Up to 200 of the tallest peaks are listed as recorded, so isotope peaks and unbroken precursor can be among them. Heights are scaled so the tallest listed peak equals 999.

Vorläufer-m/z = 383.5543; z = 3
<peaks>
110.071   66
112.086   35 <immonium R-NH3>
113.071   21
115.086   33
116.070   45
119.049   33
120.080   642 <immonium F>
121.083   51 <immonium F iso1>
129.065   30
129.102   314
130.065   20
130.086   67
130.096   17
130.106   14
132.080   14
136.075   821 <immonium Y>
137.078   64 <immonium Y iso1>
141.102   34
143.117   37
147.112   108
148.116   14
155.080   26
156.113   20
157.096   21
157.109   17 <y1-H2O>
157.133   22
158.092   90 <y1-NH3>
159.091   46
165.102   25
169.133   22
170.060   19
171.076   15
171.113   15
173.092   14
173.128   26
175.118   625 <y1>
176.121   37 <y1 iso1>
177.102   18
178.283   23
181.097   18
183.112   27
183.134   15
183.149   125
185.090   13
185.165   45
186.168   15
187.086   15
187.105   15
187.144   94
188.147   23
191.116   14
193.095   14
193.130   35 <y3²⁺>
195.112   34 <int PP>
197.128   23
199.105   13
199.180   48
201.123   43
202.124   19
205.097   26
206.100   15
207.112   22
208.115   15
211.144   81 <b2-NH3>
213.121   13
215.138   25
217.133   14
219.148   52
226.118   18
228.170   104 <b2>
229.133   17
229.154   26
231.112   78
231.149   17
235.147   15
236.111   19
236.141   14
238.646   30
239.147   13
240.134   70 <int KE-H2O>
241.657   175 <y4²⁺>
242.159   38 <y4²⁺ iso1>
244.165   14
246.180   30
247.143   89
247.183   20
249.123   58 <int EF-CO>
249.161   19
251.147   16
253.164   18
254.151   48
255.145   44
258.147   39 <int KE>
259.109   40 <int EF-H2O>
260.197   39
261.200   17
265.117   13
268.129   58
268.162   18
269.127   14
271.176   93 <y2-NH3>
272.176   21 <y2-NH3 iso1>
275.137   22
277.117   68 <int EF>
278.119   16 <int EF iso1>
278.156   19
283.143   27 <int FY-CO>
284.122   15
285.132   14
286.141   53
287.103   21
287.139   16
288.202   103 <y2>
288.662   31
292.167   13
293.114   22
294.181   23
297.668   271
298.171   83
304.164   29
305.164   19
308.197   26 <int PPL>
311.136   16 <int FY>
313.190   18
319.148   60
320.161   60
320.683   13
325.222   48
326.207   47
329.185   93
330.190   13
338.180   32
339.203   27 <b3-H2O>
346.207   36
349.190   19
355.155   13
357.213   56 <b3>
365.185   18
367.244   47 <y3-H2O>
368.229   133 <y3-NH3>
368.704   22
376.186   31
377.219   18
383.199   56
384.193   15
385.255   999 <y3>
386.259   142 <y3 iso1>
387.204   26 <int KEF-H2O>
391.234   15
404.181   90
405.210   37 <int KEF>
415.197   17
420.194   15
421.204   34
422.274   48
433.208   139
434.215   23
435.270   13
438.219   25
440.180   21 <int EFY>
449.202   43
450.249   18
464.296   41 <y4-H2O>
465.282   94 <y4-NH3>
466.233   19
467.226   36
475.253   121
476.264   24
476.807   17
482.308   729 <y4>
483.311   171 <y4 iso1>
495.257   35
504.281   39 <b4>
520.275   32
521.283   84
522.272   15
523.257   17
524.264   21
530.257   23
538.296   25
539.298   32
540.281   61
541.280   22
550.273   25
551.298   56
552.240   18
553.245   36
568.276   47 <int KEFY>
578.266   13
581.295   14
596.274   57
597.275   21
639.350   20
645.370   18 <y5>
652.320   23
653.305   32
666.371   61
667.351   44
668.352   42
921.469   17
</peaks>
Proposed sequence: VKEFYPPLR
Estimated probability: 99%
Precursor error: +1.8 ppm
Explained intensity: 53%
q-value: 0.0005
Order taken from the database: V1-K2

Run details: The protein sample was treated with trypsin for digestion. MS/MS acquired on Orbitrap Fusion Lumos.